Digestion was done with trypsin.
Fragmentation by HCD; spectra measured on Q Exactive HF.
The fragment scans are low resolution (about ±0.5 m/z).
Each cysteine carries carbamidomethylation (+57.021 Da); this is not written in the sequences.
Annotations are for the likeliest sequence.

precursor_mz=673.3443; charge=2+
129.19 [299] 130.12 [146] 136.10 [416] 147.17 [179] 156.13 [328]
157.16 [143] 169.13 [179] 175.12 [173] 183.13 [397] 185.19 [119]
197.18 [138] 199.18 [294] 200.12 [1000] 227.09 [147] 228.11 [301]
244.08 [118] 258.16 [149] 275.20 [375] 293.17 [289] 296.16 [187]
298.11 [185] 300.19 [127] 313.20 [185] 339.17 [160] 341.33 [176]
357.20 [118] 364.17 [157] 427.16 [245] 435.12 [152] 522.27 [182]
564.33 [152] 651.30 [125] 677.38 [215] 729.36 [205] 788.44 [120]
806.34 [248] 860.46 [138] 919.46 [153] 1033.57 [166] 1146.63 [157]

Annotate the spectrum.
156.13: y1 +H | 293.17: y2 +H | 364.17: y3 +A | 435.12: y4 +A | 564.33: y5 +E | 677.38: y6 +L | 339.17: y6++ | 806.34: y7 +E | 919.46: y8 +I | 1033.57: y9 +N | 1146.63: y10 +L | 200.12: b2 +AQ | 313.20: b3 +L | 427.16: b4 +N | 275.20: y2-H2O | 788.44: y7-H2O | 183.13: b2-NH3 | 296.16: b3-NH3 | 522.27: b5-H2O | 651.30: b6-H2O

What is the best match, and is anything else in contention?
1) AQLNIELEAAHH [99%]